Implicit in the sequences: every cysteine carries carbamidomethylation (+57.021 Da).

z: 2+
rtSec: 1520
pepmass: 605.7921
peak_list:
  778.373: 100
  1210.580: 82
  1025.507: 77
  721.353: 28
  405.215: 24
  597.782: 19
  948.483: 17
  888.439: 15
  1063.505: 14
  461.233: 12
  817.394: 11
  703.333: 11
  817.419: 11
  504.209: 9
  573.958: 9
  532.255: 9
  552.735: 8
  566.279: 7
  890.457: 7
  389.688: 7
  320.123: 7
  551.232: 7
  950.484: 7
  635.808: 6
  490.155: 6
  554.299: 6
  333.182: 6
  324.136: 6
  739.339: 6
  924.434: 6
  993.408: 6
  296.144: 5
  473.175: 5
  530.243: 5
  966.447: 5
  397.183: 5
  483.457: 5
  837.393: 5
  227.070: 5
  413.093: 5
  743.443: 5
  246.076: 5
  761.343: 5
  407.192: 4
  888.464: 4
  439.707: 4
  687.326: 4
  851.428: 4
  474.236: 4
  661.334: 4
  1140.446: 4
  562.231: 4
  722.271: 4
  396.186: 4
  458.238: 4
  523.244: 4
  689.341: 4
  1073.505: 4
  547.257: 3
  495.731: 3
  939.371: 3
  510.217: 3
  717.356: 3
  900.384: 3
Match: FN[Deamidated]GIGPYQDAK
Assignment confidence: 99%
Modifications: deamidation on N2
Formula: C55H79N13O18
Explained intensity: 46%
Protein: Outer membrane protein assembly factor BamA (bamA, Q57CY5)
Residues: 669-679
Stretches of unproven order: P6-Y7, D9-K11
Annotation: 246.076 b2-NH3 | 320.123 b3 | 333.182 y3 | 389.688 y7++ | 461.233 y4 | 504.209 internal-PYQD | 523.244 y10-H2O++ | 532.255 y10++ | 703.333 y6-H2O | 721.353 y6 | 761.343 y7-NH3 | 778.373 y7 | 948.483 y9 | 1063.505 y10 | 1210.580 precursor

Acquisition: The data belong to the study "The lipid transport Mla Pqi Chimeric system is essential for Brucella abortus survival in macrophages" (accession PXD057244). Organism: Brucella abortus. Recorded for this sample: material: cell lysate; extract: Strep-tag affinity pull-down of MpcA (MagStrep XT beads). Enzyme: trypsin. Analysis was carried out on timsTOF Pro.